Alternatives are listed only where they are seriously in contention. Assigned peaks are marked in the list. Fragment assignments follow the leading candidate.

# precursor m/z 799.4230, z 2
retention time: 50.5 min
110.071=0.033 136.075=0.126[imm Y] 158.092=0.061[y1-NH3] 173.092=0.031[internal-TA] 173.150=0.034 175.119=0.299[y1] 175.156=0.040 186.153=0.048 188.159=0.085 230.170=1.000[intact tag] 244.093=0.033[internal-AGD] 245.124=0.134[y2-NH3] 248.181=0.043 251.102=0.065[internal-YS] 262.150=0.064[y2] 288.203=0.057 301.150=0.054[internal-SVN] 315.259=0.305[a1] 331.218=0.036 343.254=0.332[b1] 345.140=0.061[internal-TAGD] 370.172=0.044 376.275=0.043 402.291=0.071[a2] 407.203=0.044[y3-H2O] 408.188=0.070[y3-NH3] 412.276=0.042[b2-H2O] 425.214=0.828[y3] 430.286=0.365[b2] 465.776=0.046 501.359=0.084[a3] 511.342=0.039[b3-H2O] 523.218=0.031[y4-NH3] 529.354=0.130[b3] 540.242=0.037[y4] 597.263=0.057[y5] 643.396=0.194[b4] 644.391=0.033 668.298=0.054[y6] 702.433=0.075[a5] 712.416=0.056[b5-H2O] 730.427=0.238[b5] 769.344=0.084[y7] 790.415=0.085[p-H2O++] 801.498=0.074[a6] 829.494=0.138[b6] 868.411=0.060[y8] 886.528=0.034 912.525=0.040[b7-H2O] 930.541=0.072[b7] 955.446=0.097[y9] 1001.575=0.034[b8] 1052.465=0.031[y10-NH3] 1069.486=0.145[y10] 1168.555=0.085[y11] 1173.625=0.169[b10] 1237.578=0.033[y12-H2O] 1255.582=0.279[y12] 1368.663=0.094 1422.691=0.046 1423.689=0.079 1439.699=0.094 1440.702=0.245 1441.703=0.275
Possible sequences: {"(tmt)-LSVNSVTAGDYSR": 0.99}
Modifications: a TMT 6/10/11-plex tag on the N-terminus | Elemental formula: C65[13C]4H113N18[15N]O24 | Calculated monoisotopic mass: 1596.8310 Da | Mass error: +0.3 ppm | Share of listed intensity explained: 82% | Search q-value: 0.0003 | Residues whose order the peaks leave open: none

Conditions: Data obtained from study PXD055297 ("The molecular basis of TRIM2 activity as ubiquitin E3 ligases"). The study's record names Homo sapiens and Mus musculus. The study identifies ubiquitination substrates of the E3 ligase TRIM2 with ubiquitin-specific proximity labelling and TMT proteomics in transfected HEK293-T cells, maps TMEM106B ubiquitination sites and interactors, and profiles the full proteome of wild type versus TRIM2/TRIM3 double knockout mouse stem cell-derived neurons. Lysis, reduction/alkylation, SP3 trypsin digestion, TMT isobaric labelling, pooling, offline high pH reversed-phase fractionation; nanoLC C18 with DDA on Orbitrap Fusion Lumos, positive mode. Recorded for this sample: method: TMT isobaric labelling, high pH reversed-phase fractionation, nanoLC-MS/MS DDA; fraction: fraction 11. Digestion: trypsin. MS/MS fragmentation: HCD.